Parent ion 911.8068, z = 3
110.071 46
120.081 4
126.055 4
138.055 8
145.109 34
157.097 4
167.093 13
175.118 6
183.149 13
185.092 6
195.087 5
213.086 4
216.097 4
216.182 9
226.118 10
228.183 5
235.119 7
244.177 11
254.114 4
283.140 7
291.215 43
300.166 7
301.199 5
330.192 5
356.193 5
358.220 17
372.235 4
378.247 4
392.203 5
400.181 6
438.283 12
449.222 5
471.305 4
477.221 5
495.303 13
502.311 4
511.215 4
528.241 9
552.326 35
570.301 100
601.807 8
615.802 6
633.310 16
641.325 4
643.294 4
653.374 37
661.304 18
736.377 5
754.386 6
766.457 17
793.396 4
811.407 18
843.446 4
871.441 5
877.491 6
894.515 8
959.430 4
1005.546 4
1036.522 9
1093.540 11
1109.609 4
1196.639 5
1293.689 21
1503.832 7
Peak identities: b5 (570.301); immonium H (110.071); y1 (291.215); y5 (653.374); y4 (552.326); tag ion (145.109); y11 (1293.689); b8 (811.407); y6 (766.457); b3 (358.220); GH-CO internal (167.093); y3 (495.303); y2 (438.283); b11 (1093.540); b1 (244.177); PQ internal (226.118); PSSQQ internal (528.241); b10 (1036.522); a1 (216.182); y7 (894.515); HP internal (235.119); GPQ internal (283.140); y13 (1503.832); PS internal (185.092); b7 (754.386); PSSQ internal (400.181); y7-NH3 (877.491); b12 2+ (615.802); GH internal (195.087); b7-H2O (736.377); b2 (301.199); y10 (1196.639); PD internal (213.086); SQ internal (216.097); b8-H2O (793.396); PS-CO internal (157.097); PSSQQL internal (641.325); immonium F (120.081); y8-NH3 (1005.546); y9 (1109.609)
Peptide: (itraq4)-VGGPDPSGPQGHPLPSSQQLTGGFK(itraq4) (99%)
Calculated monoisotopic mass: 2732.4126 Da
Explained intensity: 79%
Backbone bonds with an ion: 19 of 24
Protein's organism: Mus musculus
Precursor neutral mass: 2732.399 Da
Order not fixed by the main ion series: P4-D5, P6-S7, P9-Q10, P13-L14, S17-Q18

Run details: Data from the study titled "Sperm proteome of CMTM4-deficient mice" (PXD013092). The origin of the sample is Mus musculus. The digestion used trypsin. Measured on Q Exactive.